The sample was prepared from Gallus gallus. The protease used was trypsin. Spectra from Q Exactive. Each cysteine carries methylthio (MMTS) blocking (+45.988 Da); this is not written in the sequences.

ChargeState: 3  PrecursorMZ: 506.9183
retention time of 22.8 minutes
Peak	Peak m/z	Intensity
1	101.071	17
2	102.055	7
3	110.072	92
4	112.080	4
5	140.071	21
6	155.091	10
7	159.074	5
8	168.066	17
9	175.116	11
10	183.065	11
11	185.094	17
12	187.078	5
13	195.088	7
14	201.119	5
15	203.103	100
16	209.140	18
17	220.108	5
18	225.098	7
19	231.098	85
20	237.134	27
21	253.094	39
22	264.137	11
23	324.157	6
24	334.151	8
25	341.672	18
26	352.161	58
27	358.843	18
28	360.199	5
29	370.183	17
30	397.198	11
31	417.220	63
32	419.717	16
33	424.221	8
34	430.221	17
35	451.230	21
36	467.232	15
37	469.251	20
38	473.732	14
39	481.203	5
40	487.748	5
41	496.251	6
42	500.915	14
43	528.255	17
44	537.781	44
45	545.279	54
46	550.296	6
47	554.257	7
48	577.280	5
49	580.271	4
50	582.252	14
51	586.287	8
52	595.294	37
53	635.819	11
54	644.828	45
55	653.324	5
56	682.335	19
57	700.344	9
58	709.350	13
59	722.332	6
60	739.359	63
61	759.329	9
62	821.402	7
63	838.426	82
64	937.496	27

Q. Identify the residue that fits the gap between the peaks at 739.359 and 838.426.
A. The interval measures 99.067 and matches valine (V), residue mass 99.068.

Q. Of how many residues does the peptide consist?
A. Length: 14 residues.

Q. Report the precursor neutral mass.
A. The value is 1517.733 Da, the product of (m/z − 1.00728) and 3.

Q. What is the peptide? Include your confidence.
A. TEVDHVVGHQGQGR
Chance of being right: 99%
Other possibilities: n/a

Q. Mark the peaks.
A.
ion	m/z
immonium Q	101.071
immonium E	102.055
immonium H	110.072
internal GH	195.088
a2	203.103
internal HV-CO	209.140
internal DH-CO	225.098
b2	231.098
internal HV	237.134
internal DH	253.094
y6++	341.672
internal VDH	352.161
y3	360.199
y7++	370.183
y11+++	397.198
y4	417.220
y8++	419.717
y12+++	430.221
internal VDHV	451.230
y9++	469.251
internal EVDH	481.203
parent-H2O+++	500.915
y5-NH3	528.255
y10++	537.781
y5	545.279
a5	554.257
b5	582.252
y11-H2O++	586.287
y11++	595.294
y12-H2O++	635.819
y12++	644.828
y6	682.335
y13-H2O++	700.344
y13++	709.350
y7-NH3	722.332
y7	739.359
y8-NH3	821.402
y8	838.426
y9	937.496